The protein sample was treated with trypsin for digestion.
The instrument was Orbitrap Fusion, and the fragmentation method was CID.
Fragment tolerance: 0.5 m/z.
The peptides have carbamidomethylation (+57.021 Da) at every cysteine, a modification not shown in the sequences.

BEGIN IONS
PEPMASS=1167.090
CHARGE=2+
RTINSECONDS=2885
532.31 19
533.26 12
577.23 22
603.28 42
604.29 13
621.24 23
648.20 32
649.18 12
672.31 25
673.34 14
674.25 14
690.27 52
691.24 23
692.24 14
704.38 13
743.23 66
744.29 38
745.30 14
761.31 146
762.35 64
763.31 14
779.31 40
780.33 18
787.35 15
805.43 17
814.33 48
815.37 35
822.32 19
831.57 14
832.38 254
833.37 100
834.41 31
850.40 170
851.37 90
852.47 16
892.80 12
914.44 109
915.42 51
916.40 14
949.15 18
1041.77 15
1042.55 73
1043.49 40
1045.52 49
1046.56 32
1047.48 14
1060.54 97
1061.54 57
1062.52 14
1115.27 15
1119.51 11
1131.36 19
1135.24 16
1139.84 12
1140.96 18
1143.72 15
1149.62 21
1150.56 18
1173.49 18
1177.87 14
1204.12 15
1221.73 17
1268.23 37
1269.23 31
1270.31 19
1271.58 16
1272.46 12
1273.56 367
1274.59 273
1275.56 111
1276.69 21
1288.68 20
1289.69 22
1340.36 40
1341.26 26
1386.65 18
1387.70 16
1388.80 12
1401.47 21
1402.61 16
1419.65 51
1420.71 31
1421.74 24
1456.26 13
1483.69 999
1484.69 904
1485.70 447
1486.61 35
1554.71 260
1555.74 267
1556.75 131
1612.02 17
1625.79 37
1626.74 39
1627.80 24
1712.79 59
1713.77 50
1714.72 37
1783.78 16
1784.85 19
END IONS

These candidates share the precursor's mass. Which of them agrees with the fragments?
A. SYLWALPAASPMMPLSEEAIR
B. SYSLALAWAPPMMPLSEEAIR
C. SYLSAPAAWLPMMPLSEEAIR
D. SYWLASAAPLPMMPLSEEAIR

Option: D; peptide: SYWLASAAPLPMMPLSEEAIR.

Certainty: 0.99
Ions assigned:
  603.28 b5-H2O
  604.29 b5-H2O M+1
  621.24 b5
  690.27 b6-H2O
  761.31 b7-H2O
  762.35 b7-H2O M+1
  779.31 b7
  780.33 b7 M+1
  832.38 b8-H2O
  833.37 b8-H2O M+1
  850.40 b8
  851.37 b8 M+1
  914.44 y8
  915.42 y8 M+1
  1042.55 b10-H2O
  1045.52 y9
  1046.56 y9 M+1
  1060.54 b10
  1061.54 b10 M+1
  1273.56 y11
  1274.59 y11 M+1
  1419.65 b13
  1420.71 b13 M+1
  1483.69 y13
  1484.69 y13 M+1
  1554.71 y14
  1555.74 y14 M+1
  1625.79 y15
  1626.74 y15 M+1
  1712.79 y16
  1713.77 y16 M+1